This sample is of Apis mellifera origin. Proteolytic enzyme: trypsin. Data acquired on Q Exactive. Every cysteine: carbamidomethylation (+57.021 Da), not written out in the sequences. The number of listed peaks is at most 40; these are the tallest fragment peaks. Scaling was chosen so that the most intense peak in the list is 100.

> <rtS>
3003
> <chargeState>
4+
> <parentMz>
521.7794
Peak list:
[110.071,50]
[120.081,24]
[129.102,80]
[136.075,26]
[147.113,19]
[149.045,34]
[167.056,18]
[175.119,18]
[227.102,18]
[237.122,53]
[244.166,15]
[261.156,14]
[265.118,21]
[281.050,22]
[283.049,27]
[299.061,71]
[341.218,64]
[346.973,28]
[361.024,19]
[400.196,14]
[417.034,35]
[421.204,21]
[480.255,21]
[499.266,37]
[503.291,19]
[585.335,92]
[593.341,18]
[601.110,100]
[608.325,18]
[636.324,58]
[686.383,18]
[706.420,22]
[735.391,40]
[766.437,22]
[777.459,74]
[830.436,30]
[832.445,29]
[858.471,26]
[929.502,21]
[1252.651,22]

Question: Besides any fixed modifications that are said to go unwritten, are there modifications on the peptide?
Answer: The answer is no.

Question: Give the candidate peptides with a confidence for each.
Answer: HVYVHVPPPEAPEYKPPK 99%

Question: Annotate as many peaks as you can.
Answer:
- immonium H, 110.071
- y1-18, 129.102
- immonium Y, 136.075
- y1, 147.113
- y2, 244.166
- y3, 341.218
- b3, 400.196
- b4, 499.266
- a5, 608.325
- b5, 636.324
- b6, 735.391
- b7, 832.445
- y7, 858.471
- b8, 929.502
- y11, 1252.651
Probable co-eluting peptide: TYALLFASR (2+, m/z 521.29): y1 175.119, b2 265.118, y4 480.255, y5 593.341, y6 706.420, y7 777.459